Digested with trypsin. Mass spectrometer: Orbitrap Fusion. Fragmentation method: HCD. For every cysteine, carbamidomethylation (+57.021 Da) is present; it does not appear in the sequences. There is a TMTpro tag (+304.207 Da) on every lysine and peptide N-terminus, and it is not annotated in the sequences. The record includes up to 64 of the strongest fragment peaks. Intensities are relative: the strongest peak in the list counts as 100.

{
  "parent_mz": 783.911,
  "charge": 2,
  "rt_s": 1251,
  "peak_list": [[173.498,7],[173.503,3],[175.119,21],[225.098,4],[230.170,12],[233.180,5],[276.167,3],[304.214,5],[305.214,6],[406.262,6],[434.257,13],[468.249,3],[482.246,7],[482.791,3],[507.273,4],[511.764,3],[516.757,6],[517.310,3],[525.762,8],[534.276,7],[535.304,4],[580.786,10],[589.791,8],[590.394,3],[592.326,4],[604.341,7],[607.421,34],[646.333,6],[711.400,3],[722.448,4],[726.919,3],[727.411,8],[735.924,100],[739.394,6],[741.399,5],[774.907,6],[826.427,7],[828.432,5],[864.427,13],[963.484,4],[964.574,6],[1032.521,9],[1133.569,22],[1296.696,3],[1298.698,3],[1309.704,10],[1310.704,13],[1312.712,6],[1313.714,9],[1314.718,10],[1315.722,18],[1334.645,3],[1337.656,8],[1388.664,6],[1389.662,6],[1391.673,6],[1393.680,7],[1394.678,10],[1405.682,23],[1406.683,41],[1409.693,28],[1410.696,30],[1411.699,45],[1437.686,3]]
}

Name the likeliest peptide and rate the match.
ETGFSHSQITR
Certainty: secure

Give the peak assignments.
175.12 y1 | 276.17 y2 | 517.31 y4 | 604.34 y5 | 741.40 y6 | 828.43 y7 | 1032.52 y9 | 1133.57 y10 | 434.26 b1 | 535.30 b2 | 592.33 b3 | 739.39 b4 | 826.43 b5 | 963.48 b6 | 482.25 b6^2 | 525.76 b7^2 | 589.79 b8^2 | 646.33 b9^2 | 580.79 b8-H2O^2 | 406.26 a1 | 711.40 a4 | 774.91 parent-H2O^2 | 305.21 tag ion

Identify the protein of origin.
Calcineurin B homologous protein 1 (Chp1, P61023), residues 20 to 30 (shared; other genes: 3).

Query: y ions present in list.
y1, y2, y4, y5, y6, y7, y9 and y10.